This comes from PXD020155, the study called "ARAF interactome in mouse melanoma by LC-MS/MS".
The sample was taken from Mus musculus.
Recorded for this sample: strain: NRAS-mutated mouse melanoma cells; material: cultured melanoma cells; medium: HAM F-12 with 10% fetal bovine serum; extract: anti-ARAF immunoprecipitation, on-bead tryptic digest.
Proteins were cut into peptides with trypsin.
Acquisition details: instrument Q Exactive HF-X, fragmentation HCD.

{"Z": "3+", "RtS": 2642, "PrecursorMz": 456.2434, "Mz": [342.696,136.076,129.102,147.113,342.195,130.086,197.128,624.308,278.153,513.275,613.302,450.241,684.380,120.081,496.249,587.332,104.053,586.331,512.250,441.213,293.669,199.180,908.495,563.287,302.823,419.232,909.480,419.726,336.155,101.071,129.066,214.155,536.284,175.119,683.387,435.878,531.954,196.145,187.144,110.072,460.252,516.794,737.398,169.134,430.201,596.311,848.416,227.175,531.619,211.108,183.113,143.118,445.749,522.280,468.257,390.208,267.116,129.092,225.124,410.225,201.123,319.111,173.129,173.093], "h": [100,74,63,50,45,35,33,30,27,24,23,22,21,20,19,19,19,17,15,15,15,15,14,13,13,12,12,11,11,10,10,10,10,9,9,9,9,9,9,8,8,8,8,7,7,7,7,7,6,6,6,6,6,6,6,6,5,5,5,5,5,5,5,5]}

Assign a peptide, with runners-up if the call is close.
QIDRQLTAYMK
Match probability: 0.99

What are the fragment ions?
imm(Y) at 136.076 | y1-H2O at 129.102 | y1 at 147.113 | y1-NH3 at 130.086 | b5-NH3 at 624.308 | y2 at 278.153 | b4 at 513.275 | y5 at 613.302 | p-H2O+++ at 450.241 | b4-NH3 at 496.249 | imm(M) at 104.053 | y4 at 512.250 | y3 at 441.213 | b8-H2O at 908.495 | y9++ at 563.287 | b7-H2O++ at 419.232 | b8-NH3 at 909.480 | b7-NH3++ at 419.726 | internal TAY at 336.155 | a1 at 101.071 | a2 at 214.155 | b9-H2O++ at 536.284 | b6-NH3 at 737.398 | b2-NH3 at 225.124 | internal TA at 173.093

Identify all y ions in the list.
y1, y2, y3, y4, y5 and y9.

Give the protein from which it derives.
Cytoplasmic dynein 1 heavy chain 1 (Dync1h1, Q9JHU4), residues 651 to 661.